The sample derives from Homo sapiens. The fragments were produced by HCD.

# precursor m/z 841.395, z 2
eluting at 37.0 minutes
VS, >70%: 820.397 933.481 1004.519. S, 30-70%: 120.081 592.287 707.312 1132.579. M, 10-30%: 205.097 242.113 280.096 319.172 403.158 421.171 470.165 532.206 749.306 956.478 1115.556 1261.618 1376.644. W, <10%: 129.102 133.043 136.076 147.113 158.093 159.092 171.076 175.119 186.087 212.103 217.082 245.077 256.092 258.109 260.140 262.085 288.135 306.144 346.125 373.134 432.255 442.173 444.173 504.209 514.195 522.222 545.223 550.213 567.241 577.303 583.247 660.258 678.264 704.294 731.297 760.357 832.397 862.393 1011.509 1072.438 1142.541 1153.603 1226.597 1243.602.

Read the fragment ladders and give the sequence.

From precursor m/z 841.395 and charge 2+, the neutral mass comes to 1680.775 Da.

The y ions, taken from the C-terminus, build up from water plus a proton (19.018):
y1 175.119: +156.101 = R
y3 319.172: +144.053 = possibly G + S
y4 432.255: +113.083 = L/I
y5 592.287: +160.032 = C(+57.02)
y6 707.312: +115.025 = D
y7 820.397: +113.085 = L/I
y8 933.481: +113.084 = L/I
y9 1004.519: +71.038 = A
y10 1132.579: +128.060 = Q
y11 1261.618: +129.039 = E
y12 1376.644: +115.026 = D
Intact peptide (MH+) less the final y ion: 305.14 = an unassigned stretch

b ions: N-terminus first, starting mass one proton (1.007):
b2 205.097: +204.090 = possibly F + G
b3 306.144: +101.047 = T
b4 421.171: +115.027 = D
b5 550.213: +129.042 = E
b7 749.306: +199.093 = possibly A + Q
b8 862.393: +113.087 = L/I

Partial sequence: [gap 204.090]TDEQALLDC(+57.02)L[gap 144.053]R. Read L as L or I.

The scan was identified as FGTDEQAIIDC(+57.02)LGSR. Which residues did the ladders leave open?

204.090 = FG (calculated 204.090)
144.053 = GS (calculated 144.053)
Whole peptide: calculated 1680.778 Da, measured 1680.775.

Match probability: 0.99
Fragment assignments: 820.40 (y7), 1004.52 (y9), 933.48 (y8), 707.31 (y6), 592.29 (y5), 120.08 (Imm-F), 1132.58 (y10), 1261.62 (y11), 319.17 (y3), 1115.56 (y10-NH3), 205.10 (b2), 421.17 (b4), 403.16 (b4-H2O), 532.21 (b5-H2O), 1376.64 (y12), 749.31 (b7), 731.30 (b7-H2O), 175.12 (y1), 306.14 (b3), 862.39 (b8), 660.26 (b6-H2O), 288.14 (b3-H2O), 550.21 (b5), 245.08 (internal DE), 444.17 (internal DEQA), 832.40 (precursor-H2O++), 373.13 (internal DEQ), 522.22 (a5), 217.08 (internal TD), 432.26 (y4), 158.09 (y1-NH3), 1243.60 (y11-H2O), 346.13 (internal TDE), 258.11 (internal EQ), 133.04 (Imm-C(cam))